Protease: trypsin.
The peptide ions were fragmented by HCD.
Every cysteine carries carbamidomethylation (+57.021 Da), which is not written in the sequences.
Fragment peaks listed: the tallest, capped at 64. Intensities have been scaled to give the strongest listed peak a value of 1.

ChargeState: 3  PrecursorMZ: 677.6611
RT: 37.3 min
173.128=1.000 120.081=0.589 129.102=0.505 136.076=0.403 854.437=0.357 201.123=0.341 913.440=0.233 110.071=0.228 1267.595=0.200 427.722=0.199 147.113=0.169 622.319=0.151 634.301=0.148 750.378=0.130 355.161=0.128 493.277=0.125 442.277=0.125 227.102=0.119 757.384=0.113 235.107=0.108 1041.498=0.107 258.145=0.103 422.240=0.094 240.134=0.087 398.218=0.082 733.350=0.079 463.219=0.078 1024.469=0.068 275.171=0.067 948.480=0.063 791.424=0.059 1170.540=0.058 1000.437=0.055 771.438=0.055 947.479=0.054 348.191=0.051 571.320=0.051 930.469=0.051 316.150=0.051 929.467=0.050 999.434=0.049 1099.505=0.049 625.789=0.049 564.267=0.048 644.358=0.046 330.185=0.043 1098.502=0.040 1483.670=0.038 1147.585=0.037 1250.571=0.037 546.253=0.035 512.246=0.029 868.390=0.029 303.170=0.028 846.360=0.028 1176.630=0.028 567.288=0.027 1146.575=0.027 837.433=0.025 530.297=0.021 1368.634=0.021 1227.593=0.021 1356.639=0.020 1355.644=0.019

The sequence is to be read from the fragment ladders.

From precursor m/z 677.6611 and charge 3+, the neutral mass comes to 2029.961 Da.

The y series is read from the C-terminus and starts from water plus a proton (19.018):
y1 147.113: +128.095 = K
y2 275.171: +128.058 = Q
y3 422.240: +147.069 = F
y4 493.277: +71.037 = A
y5 622.319: +129.042 = E
y6 750.378: +128.059 = Q
y7 913.440: +163.062 = Y
y8 1041.498: +128.058 = Q
y9 1170.540: +129.042 = E
y10 1267.595: +97.055 = P
y11 1368.634: +101.039 = T
y12 1483.670: +115.036 = D
The last y ion falls 547.30 short of MH+, which corresponds to unidentified residues

b series, read from the N-terminus, beginning at a proton (1.007):
b2 201.123: +200.116 = a mass that would fit L/I + S, or T + V
b3 348.191: +147.068 = F

b 348.191 plus y 1483.670 differs from the neutral mass plus two protons by 200.12 = a mass that would fit L/I + S, or T + V

Partial sequence: {200.116}F{200.12}DTPEQYQEAFQK.

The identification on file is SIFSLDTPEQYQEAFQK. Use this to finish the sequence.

- SI: calculated 200.116, observed 200.116
- SL: calculated 200.116, observed 200.12
Whole peptide: calculated 2029.963 Da, measured 2029.961.

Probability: 0.99
Fragment ions:
120.081,immonium F
129.102,y1-H2O
136.076,immonium Y
147.113,y1
173.128,a2
201.123,b2
227.102,internal PE
235.107,internal FS
258.145,y2-NH3
275.171,y2
316.150,internal SLD
348.191,b3
355.161,internal PEQ
422.240,y3
463.219,internal FSLD
493.277,y4
512.246,y8-H2O^2
530.297,b5-H2O
622.319,y5
625.789,y10-NH3^2
634.301,y10^2
733.350,y6-NH3
750.378,y6
913.440,y7
1024.469,y8-NH3
1041.498,y8
1170.540,y9
1250.571,y10-NH3
1267.595,y10
1368.634,y11
1483.670,y12